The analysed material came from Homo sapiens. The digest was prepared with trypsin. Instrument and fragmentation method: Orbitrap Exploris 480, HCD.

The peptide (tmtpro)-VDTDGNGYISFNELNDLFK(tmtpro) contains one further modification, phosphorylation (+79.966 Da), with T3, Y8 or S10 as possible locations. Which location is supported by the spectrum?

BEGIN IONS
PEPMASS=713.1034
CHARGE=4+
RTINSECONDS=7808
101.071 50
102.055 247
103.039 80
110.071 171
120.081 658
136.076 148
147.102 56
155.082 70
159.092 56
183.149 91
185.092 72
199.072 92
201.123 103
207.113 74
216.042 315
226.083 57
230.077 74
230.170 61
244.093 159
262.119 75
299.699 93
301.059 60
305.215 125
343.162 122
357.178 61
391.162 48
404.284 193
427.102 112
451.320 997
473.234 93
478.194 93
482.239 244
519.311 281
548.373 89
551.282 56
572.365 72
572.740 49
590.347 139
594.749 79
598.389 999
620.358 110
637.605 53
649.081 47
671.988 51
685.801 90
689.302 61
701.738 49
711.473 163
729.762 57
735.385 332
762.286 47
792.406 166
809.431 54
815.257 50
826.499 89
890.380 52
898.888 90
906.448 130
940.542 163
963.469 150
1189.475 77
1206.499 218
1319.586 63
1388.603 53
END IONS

ion(s): b8 at 1206.499 and b9 at 1319.586 | fits: Y8 | does not fit: S10. It is Y8, and not T3, that fits b4 at 735.385, b5 at 792.406 and b7 at 963.469. It is on Y8, making the peptide (tmtpro)-VDTDGNGY(ph)ISFNELNDLFK(tmtpro).

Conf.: very high
Interpreted peaks:
y1	451.320
y2	598.389
y2^2+	299.699
y3	711.473
y4	826.499
y5	940.542
b1	404.284
b2	519.311
b3	620.358
b4	735.385
b5	792.406
b6	906.448
b7	963.469
b8	1206.499
b9	1319.586
b8-NH3	1189.475
b10-H2O	1388.603
internal-IS	201.123
internal-NE-H2O	226.083
internal-ND	230.077
internal-NE	244.093
internal-FN	262.119
internal-GY(ph)	301.059
internal-LND	343.162
internal-NEL	357.178
internal-FNE	391.162
internal-SFNE	478.194
E immonium	102.055
F immonium	120.081
Y immonium	136.076
Y(ph) immonium	216.042
cleaved tag	305.215